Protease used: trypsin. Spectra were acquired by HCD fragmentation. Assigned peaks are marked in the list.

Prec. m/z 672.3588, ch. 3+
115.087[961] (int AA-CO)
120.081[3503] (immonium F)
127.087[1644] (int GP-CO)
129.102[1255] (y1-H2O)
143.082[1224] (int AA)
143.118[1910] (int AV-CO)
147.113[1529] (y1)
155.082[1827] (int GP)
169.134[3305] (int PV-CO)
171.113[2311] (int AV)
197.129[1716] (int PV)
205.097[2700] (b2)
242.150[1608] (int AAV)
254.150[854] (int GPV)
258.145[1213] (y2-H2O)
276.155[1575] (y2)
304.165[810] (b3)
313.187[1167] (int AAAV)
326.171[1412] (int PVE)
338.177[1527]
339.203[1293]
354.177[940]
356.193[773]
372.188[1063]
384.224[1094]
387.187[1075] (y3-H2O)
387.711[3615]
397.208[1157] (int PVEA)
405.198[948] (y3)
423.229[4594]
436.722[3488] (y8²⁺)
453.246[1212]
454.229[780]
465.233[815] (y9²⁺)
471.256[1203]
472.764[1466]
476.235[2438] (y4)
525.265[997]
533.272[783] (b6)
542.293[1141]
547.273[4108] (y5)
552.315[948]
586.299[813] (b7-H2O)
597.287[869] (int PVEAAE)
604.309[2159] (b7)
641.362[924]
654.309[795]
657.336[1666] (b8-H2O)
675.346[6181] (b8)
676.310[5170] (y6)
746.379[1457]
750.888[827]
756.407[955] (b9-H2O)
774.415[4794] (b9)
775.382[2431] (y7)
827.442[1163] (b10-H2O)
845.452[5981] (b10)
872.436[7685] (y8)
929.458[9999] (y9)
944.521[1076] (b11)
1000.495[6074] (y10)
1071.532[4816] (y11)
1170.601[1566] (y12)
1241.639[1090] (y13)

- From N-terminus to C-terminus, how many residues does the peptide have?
  22 amino acid residues.

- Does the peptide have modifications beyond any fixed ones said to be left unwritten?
  No, none to report.

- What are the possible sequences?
  1. FGVSAAAAVAVAAGPVEAAEEK (very likely, 90%)